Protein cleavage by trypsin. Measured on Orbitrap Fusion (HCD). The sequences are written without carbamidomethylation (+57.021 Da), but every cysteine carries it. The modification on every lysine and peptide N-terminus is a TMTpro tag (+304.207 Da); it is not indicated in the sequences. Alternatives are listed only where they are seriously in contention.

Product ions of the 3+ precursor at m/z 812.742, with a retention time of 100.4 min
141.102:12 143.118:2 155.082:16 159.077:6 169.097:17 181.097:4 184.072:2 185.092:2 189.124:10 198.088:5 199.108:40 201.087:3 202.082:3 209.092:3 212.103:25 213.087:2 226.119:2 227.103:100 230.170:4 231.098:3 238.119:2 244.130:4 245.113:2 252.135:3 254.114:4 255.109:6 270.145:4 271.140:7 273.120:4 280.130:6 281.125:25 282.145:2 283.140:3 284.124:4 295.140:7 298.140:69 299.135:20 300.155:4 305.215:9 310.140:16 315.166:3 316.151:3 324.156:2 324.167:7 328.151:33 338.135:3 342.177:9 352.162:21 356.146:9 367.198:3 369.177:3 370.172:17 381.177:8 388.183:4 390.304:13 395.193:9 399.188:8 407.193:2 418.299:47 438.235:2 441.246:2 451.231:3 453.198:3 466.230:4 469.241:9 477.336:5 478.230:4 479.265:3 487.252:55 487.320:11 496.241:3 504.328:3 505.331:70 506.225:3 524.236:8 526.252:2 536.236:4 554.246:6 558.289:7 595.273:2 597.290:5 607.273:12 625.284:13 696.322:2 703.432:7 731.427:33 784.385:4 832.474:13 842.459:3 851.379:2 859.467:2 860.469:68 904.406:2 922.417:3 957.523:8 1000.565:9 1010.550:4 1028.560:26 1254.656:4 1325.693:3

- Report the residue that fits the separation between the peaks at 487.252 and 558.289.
  The difference is 71.037, which corresponds to alanine (A), residue mass 71.037.

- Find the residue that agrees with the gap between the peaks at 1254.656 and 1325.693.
  The residue mass of alanine (A) is 71.037, which matches the gap of 71.037.

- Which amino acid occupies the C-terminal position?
  Valine, symbol V.

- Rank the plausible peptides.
  1. LSPEEPAPEAPETPEAPGGSAV | 0.99

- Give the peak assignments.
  {"int GGS-H2O": 184.072, "y2": 189.124, "int GGS": 202.082, "int PGG": 212.103, "int APG": 226.119, "int GGSA": 273.120, "int EPA-H2O": 280.130, "int APGG": 283.140, "int EPA": 298.140, "int PGGS": 299.135, "cleaved tag": 305.215, "int PET-H2O": 310.140, "y4-H2O": 315.166, "int PET": 328.151, "int PEE-H2O": 338.135, "int PEE": 356.146, "int APEA": 369.177, "int PGGSA": 370.172, "a1": 390.304, "int EPAP": 395.193, "int APET": 399.188, "b1": 418.299, "int PEEP": 453.198, "int PAPEA": 466.230, "y6-H2O": 469.241, "a2": 477.336, "y6": 487.252, "b2-H2O": 487.320, "b2": 505.331, "int PEEPA": 524.236, "int PETPE": 554.246, "y7": 558.289, "int PEAPET": 625.284, "a4": 703.432, "b4": 731.427, "y9": 784.385, "a5": 832.474, "b5-H2O": 842.459, "b5": 860.469, "b6": 957.523, "a7": 1000.565, "b7-H2O": 1010.550, "b7": 1028.560, "b9": 1254.656, "b10": 1325.693}

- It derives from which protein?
  TSC22 domain family protein 3 (Tsc22d3, Q9EQZ1), residues 113 to 134.

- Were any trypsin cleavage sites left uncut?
  None.

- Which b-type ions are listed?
  b1, b2, b4, b5, b6, b7, b9 and b10.